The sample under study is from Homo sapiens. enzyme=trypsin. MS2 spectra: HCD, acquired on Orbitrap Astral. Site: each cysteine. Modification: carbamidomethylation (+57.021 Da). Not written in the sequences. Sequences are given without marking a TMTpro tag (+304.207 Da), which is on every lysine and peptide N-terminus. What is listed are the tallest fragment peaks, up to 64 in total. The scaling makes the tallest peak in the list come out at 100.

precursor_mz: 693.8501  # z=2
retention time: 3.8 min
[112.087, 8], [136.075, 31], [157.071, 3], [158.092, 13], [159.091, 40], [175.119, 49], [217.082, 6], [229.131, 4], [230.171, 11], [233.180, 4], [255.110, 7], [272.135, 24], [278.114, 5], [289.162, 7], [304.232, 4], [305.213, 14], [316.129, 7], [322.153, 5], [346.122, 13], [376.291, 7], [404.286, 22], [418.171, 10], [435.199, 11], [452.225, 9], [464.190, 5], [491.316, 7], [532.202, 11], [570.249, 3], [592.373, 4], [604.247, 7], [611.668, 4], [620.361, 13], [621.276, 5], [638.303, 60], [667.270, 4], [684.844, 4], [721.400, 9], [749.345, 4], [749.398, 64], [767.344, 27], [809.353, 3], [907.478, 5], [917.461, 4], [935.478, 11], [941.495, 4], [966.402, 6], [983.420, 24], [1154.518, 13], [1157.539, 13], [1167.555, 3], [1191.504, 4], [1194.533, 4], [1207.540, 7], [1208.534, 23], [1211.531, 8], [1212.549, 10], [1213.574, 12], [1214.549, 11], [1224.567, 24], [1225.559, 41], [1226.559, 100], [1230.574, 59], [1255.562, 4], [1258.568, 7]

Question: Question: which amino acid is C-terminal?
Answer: R, that is, arginine.

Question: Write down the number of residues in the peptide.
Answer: The peptide has 8 residues.

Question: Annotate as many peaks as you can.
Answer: y1 +R at 175.119; y2 +N at 289.162; y3 +Y at 452.225; y4 +W at 638.303; y5 +E at 767.344; y7 +SE at 983.420; b1 +V at 404.286; b2 +S at 491.316; b3 +E at 620.361; b4 +E at 749.398; b5 +W at 935.478; y1-NH3 at 158.092; y2-NH3 at 272.135; y3-NH3 at 435.199; y4-NH3 at 621.276; y7-NH3 at 966.402; b5-H2O at 917.461; a1 at 376.291; a4 at 721.400; a5 at 907.478; prec-H2O++ at 684.844; SE internal at 217.082; YN internal at 278.114; EW internal at 316.129; SEE internal at 346.122; WYN internal at 464.190; SEEW internal at 532.202; imm R-NH3 at 112.087; imm Y at 136.075; imm W at 159.091; whole tag at 305.213

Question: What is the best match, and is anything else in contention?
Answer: VSEEWYNR - 99%

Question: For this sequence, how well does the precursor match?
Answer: Referenced to the computed m/z of 693.8523, the error is -3.2 ppm.